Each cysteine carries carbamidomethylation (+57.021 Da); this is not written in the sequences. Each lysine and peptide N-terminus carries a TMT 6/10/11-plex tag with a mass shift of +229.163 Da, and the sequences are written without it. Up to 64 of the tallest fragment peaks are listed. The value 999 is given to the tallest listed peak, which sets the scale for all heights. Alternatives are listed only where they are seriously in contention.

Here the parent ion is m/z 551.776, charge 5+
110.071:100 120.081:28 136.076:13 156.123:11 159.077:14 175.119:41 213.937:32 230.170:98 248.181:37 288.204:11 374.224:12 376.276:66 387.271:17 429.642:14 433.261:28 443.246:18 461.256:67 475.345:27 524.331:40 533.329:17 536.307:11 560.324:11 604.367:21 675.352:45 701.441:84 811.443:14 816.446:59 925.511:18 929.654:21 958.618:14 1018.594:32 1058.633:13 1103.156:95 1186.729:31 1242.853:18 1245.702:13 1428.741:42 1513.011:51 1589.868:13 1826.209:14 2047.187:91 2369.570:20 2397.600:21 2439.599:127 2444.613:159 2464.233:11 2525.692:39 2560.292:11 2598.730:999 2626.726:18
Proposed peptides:
- KKQVAPEKPVKK, probable
Modified residues: only the fixed ones; Chemical formula: C111[13C]24H234N24[15N]6O28; Calculated monoisotopic mass: 2753.8436 Da; Source protein: Activated RNA polymerase II transcriptional coactivator p15 (SUB1, P53999); Residues: 28-39; Precursor neutral mass: 2753.844 Da; Order not shown by the fragments: K1-A5, P6-E7, P9-K11
Identified fragments:
ion	m/z
y1	376.28
y4	929.65
y5^3	429.64
y7	1513.01
b5	1242.85
b8	1826.21
tag ion	230.17

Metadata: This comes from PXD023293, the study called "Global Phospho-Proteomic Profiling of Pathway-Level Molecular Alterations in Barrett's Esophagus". The origin of the sample is Homo sapiens. Sample conditions: material: esophageal biopsy; multiplexed: Barrett's esophagus, paired adjacent normal and non-Barrett's control biopsies. Digestion was done with trypsin. The mass spectrometer was Q Exactive HF-X. Multiply charged fragments may be listed at their singly charged m/z, since the data were charge-deconvoluted.